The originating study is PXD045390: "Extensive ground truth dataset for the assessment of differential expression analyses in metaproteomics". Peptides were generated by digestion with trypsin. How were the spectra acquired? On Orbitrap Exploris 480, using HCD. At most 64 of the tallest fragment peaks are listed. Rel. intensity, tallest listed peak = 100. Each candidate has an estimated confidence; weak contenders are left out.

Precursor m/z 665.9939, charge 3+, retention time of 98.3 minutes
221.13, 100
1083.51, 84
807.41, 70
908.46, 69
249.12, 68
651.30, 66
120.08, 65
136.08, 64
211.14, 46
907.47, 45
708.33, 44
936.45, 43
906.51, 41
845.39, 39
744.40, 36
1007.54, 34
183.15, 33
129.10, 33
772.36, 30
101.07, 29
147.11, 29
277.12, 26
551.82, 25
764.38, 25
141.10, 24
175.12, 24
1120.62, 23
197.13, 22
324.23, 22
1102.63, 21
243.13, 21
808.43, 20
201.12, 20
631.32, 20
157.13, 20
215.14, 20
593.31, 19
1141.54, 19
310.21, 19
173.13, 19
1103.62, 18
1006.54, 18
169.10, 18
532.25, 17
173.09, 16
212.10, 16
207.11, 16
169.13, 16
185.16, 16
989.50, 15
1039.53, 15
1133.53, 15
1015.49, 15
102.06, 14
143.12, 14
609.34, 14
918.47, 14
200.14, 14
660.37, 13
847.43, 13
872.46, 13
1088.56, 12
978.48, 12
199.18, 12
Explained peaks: [(147.11, "y1+ +K"), (651.30, "y5+"), (764.38, "y6+ +L"), (978.48, "y8+ +DV"), (1141.54, "y9+ +Y"), (169.10, "b2+ +AP"), (1133.53, "b10+"), (129.10, "y1-H2O+"), (141.10, "a2+"), (102.06, "immonium E"), (136.08, "immonium Y")]
What it could be:
* APSYSHLVYDVLPDEYK - 90%
Modified residues: none
Formula: C93H134N20O29
Calculated monoisotopic mass: 1994.9626 Da
Share of listed intensity explained: 17%
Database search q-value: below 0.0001
Stretches of unproven order: A1-P2, S3-V8, P13-Y16
Looks chimeric with: LPIVYIVENNR [z=2] - y1+ 175.12, b2+ 211.14, b3+ 324.23, y4+ 532.25, y5+ 631.32, y6+ 744.40